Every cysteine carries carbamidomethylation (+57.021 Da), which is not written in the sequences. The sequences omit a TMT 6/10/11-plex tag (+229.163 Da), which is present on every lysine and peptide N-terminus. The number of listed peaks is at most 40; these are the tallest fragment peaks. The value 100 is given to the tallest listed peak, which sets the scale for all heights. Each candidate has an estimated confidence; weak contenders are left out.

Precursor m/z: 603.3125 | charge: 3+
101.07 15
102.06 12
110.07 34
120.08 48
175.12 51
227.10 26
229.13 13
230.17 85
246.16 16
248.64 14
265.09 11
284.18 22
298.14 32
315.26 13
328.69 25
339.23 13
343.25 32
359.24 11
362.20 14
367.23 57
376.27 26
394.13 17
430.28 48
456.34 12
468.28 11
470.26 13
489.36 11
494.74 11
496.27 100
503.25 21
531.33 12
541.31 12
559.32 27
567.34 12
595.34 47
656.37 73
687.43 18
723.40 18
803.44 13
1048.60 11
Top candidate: HEVQEH[+15.9949]FPEALAR
Confidence: leaning, 75%
Not ruled out: other - doubtful, 25%
Neutral mass: 1806.916 Da
Interpreted peaks:
mz,ion
101.07,Q immonium
102.06,E immonium
110.07,H immonium
120.08,F immonium
175.12,y1
227.10,int(PE)
229.13,y2-17
230.17,tag ion
246.16,y2
248.64,b2^2
298.14,int(PEA)
328.69,y6^2
339.23,a1
359.24,y3
362.20,b4^2
367.23,b1
430.28,y4
468.28,a2
494.74,b6-17^2
496.27,b2
503.25,b6^2
541.31,y5-18
559.32,y5
567.34,a3
595.34,b3
656.37,y6
723.40,b4
803.44,y7

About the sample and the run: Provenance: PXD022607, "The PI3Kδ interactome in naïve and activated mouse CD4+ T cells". Organism of origin: Mus musculus. Proteins were cut into peptides with trypsin. The fragmentation method was HCD, and the measurements were made on Q Exactive Plus.